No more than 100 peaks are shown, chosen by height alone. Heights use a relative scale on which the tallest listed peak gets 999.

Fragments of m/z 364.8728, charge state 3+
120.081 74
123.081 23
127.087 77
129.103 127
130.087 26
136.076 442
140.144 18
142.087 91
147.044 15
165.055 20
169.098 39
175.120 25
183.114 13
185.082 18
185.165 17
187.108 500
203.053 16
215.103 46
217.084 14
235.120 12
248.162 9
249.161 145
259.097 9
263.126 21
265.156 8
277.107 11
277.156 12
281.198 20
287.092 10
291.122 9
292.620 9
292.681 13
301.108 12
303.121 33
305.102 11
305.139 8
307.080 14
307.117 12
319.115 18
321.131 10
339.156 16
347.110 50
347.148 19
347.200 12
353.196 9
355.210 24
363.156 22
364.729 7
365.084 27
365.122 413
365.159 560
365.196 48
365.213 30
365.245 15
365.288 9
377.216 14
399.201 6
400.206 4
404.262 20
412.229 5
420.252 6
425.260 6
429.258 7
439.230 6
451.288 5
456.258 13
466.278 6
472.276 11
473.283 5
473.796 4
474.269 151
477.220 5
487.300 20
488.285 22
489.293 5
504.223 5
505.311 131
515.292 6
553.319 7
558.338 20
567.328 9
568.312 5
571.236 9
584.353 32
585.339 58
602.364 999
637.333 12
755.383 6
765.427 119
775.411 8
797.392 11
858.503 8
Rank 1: DVIYPTRTK
Certainty: confident
Other contenders: none
Modified residues: none; Molecular formula: C49H81N13O15; Calculated monoisotopic mass: 1091.5975 Da; Error: -0.9 ppm; Share of listed intensity explained: 55%; Backbone bonds with an ion: 6 of 8; From protein: RNA-binding protein 43 (RBM43, Q6ZSC3); Precursor neutral mass: 1091.597 Da
Labelled peaks: 129.103 -> y1-H2O; 130.087 -> y1-NH3; 136.076 -> immonium Y; 187.108 -> a2; 215.103 -> b2; 248.162 -> y2; 249.161 -> int. IY-CO; 277.156 -> int. IY; 292.681 -> y5-H2O++; 355.210 -> int. PTR; 404.262 -> y3; 456.258 -> int. PTRT; 487.300 -> y4-H2O; 488.285 -> y4-NH3; 489.293 -> y4-NH3 M+1; 505.311 -> y4; 584.353 -> y5-H2O; 585.339 -> y5-NH3; 602.364 -> y5; 765.427 -> y6

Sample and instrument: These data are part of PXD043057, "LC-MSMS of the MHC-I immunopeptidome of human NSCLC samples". The sample was sourced from Homo sapiens. Recorded for this sample: material: lung tumor tissue; clinical group: non-small cell lung carcinoma; extract: MHC class I immunoprecipitation (W6/32), eluted peptides. Enzyme: none (no digestion step). Data acquired on orbitrap.